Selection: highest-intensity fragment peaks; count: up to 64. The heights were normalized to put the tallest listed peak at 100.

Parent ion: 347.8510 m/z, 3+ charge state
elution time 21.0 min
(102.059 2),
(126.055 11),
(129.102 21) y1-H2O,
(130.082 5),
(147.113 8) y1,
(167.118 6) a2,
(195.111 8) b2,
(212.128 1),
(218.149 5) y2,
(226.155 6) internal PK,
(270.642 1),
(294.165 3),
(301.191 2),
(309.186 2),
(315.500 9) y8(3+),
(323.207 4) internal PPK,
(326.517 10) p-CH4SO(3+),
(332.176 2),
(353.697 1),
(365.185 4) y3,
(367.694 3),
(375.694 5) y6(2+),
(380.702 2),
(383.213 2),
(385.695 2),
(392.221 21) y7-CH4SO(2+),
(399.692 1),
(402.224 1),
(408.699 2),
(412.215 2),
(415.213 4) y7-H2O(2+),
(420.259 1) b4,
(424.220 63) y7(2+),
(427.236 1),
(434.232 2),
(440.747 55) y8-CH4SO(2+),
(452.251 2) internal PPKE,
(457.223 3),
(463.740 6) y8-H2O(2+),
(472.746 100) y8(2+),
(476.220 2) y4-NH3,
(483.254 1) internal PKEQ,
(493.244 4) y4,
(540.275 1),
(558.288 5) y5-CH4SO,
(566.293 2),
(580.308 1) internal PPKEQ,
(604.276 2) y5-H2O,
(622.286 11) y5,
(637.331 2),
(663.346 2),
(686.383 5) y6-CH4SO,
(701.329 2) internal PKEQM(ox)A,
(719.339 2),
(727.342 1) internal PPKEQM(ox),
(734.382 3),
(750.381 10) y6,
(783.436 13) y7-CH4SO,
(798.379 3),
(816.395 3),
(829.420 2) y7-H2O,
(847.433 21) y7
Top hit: PPPKEQM(ox)AK
Chance of being right: 0.99
Modified residues: oxidation on M7
Explained intensity: 86%
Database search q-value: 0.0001
Peptide ends: one end was not made by the enzyme
Residues whose order the peaks leave open: none

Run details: Enzymatic digestion was performed using trypsin. Tandem mass spectra were obtained on LTQ Orbitrap Elite.